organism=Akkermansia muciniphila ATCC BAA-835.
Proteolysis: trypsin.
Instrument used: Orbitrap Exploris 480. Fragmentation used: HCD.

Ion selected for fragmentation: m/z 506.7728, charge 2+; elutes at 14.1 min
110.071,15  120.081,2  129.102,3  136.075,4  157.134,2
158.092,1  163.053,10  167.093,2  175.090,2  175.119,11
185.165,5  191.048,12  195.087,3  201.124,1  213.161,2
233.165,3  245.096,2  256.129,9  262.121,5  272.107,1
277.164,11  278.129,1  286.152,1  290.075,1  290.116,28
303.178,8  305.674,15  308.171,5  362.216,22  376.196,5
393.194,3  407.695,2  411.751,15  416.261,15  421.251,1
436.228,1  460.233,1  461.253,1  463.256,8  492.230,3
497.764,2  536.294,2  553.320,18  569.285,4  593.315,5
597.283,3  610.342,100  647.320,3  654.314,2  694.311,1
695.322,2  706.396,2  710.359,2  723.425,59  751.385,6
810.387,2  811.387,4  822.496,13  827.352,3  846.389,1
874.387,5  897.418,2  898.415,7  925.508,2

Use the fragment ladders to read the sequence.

A neutral mass of 1011.531 Da follows from the precursor at m/z 506.7728 with charge 2+.

Start at 19.018 (water plus a proton) and follow the y series from the C-terminus:
y1 175.119: +156.101 = R
y2 303.178: +128.059 = Q
y3 416.261: +113.083 = L/I
y4 553.320: +137.059 = H
y5 610.342: +57.022 = G
y6 723.425: +113.083 = L/I
y7 822.496: +99.071 = V
y8 925.508: +103.012 = C
What is left from the last y ion to MH+: 87.03 = S

Beginning at a proton (1.007), read the b ions from the N-terminus:
b2 191.048: +190.041 = a gap, perhaps C + S
b3 290.116: +99.068 = V
b(n) 597.283: +307.167 = an unresolved gap
b(n) 710.359: +113.076 = L/I
Beyond the last b ion, up to the whole peptide (MH+, less water): 284.17 = a gap, perhaps Q + R

Record: peptide SCVLGHIQR, matched; mass 1011.528 Da, calculated. These steps cannot tell L from I.

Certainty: 99%
Peak assignments:
  110.071 immonium H
  158.092 y1-NH3+
  163.053 a2+
  167.093 int GH-CO
  175.119 y1+
  185.165 int VL-CO
  191.048 b2+
  195.087 int GH
  213.161 int VL
  262.121 a3+
  272.107 b3-H2O+
  277.164 y4++
  286.152 y2-NH3+
  290.116 b3+
  303.178 y2+
  305.674 y5++
  308.171 int LGH
  362.216 y6++
  411.751 y7++
  416.261 y3+
  436.228 int GHIQ
  463.256 y8++
  497.764 prec-H2O++
  536.294 y4-NH3+
  553.320 y4+
  569.285 a6+
  593.315 y5-NH3+
  597.283 b6+
  610.342 y5+
  706.396 y6-NH3+
  710.359 b7+
  723.425 y6+
  822.496 y7+
  925.508 y8+